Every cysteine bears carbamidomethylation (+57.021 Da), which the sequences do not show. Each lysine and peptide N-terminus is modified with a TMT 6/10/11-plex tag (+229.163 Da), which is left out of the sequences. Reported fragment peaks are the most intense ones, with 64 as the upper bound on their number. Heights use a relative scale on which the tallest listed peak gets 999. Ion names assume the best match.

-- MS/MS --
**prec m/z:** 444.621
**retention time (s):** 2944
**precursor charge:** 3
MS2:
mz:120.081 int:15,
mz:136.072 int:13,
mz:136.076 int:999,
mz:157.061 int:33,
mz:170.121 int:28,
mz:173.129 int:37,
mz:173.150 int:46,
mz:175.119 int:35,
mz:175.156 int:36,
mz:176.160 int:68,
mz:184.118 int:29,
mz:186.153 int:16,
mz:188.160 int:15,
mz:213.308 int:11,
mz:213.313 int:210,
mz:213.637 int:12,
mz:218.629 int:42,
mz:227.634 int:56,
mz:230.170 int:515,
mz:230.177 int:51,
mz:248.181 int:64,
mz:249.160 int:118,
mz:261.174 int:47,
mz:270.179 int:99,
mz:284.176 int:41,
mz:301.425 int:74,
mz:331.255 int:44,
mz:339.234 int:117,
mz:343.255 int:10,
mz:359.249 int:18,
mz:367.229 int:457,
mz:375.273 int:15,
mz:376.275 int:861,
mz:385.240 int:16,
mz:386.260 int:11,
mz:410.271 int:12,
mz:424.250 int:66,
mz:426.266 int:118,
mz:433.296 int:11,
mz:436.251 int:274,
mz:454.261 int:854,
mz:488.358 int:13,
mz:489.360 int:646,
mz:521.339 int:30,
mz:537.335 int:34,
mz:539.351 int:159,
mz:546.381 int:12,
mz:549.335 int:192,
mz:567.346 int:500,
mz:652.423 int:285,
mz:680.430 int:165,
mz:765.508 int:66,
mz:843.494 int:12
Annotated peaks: y1 376.275; y2 489.360; y3 652.423; y4 765.508; b1 367.229; b1++ 184.118; b2 454.261; b2++ 227.634; b3 567.346; b3++ 284.176; b4 680.430; b5 843.494; y1-NH3 359.249; b2-H2O 436.251; b2-H2O++ 218.629; b3-H2O 549.335; a1 339.234; a2 426.266; a3 539.351; imm. Y 136.076; cleaved tag 230.170
Rank 1: HSLLYLK
Certainty: confident
Other possibilities: none found
Modifications: only the fixed ones; Elemental formula: C58[13C]8H108N12[15N]2O14; Monoisotopic mass: 1330.8379 Da; Matched intensity: 83%; Bond coverage: 6 of 6; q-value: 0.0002; Protein's organism: Mus musculus

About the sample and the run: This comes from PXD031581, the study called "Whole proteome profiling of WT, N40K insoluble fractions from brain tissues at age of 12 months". Sample source (organism): Mus musculus. Recorded for this sample: run type: fraction series; material: hippocampus; time: 12 months of age; extract: RIPA-insoluble fraction (8 M urea, 2% SDS); tmt mix: wild type and N40K transgenic; fraction: 35. The protease here was trypsin. Instrument: Q Exactive HF, HCD.